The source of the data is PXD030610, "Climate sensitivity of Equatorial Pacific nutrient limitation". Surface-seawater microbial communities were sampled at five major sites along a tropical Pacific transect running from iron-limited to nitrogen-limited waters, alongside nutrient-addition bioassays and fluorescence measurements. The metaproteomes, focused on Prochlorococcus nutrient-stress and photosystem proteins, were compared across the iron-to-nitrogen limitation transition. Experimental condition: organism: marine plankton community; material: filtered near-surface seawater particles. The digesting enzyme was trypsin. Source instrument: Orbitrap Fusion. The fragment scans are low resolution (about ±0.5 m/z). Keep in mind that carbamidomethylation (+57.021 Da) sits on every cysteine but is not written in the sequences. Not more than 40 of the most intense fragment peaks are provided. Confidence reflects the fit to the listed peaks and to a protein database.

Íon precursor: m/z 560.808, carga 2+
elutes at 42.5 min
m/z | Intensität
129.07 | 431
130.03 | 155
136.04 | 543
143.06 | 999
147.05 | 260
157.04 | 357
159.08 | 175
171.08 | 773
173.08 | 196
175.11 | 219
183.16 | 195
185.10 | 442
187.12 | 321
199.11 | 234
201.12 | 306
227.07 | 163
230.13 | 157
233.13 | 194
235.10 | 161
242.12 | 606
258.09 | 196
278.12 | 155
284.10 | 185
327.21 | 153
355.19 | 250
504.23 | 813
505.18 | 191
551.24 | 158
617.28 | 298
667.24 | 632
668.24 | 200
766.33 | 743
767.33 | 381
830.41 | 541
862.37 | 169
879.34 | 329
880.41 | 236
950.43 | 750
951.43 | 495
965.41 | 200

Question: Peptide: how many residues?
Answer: The peptide is 10 residues long.

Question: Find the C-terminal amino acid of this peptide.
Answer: Residue: lysine (K).

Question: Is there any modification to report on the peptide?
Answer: No modification to report.

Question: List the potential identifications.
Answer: AVALVYPEMK, confident, 99%

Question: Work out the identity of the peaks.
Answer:
| m/z | ion |
|---|---|
| 129.07 | y1-H2O |
| 136.04 | imm. Y |
| 143.06 | a2 |
| 147.05 | y1 |
| 171.08 | b2 |
| 242.12 | b3 |
| 278.12 | y2 |
| 327.21 | a4 |
| 355.19 | b4 |
| 504.23 | y4 |
| 505.18 | y4 M+1 |
| 617.28 | b6 |
| 667.24 | y5 |
| 668.24 | y5 M+1 |
| 766.33 | y6 |
| 767.33 | y6 M+1 |
| 862.37 | y7-NH3 |
| 879.34 | y7 |
| 880.41 | y7 M+1 |
| 950.43 | y8 |
| 951.43 | y8 M+1 |

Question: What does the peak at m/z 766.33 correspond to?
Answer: The peak at m/z 766.33 is y6: the last 6 residues (VYPEMK), charge 1+.

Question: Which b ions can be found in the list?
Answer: b2, b3, b4 and b6.

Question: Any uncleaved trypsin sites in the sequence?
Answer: No.